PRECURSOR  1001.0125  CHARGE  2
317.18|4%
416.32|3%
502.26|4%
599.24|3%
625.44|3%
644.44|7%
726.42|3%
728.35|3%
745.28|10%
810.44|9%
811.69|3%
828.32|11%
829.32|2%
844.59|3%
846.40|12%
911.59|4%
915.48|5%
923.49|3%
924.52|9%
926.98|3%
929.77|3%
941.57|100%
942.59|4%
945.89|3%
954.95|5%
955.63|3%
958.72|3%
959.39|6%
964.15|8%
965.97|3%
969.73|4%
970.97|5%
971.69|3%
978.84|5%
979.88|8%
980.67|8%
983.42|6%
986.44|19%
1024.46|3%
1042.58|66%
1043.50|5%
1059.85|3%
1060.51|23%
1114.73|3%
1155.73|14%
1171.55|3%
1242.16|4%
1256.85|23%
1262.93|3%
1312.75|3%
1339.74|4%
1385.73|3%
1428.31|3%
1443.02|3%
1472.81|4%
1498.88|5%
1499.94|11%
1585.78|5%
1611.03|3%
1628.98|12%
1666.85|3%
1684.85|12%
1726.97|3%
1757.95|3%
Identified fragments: y3 = 317.18 | y4 = 416.32 | b3 = 502.26 | b5-17 = 599.24 | y6 = 644.44 | b6 = 745.28 | b7-18 = 828.32 | y8 = 844.59 | b7 = 846.40 | y9-17 = 924.52 | y9 = 941.57 | y9 isotope = 942.59 | b8 = 959.39 | y10 = 1042.58 | b9 = 1060.51 | y11 = 1155.73 | y12 = 1256.85 | b12-18 = 1339.74 | y13 = 1385.73 | b13 = 1472.81 | y15 = 1499.94 | b14 = 1585.78 | y16-18 = 1611.03 | y16 = 1628.98 | b15-18 = 1666.85 | b15 = 1684.85 | y17 = 1757.95
Suggested sequence: (cam)-WEEGGETLTPSLDLVGKI (confidence 80%); alternatively something else (confidence 20%)
Precursor neutral mass: 2000.010 Da

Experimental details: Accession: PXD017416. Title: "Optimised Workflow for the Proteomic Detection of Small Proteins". Species: Bacillus subtilis subsp. subtilis str. 168. Conditions of this sample: strain: 168 trp+; material: cells; extract: Lys-C digest; method: LTQ Orbitrap Elite, CID. The experiment used CID for fragmentation. Fragments were measured at unit resolution, so match them within 0.5 m/z.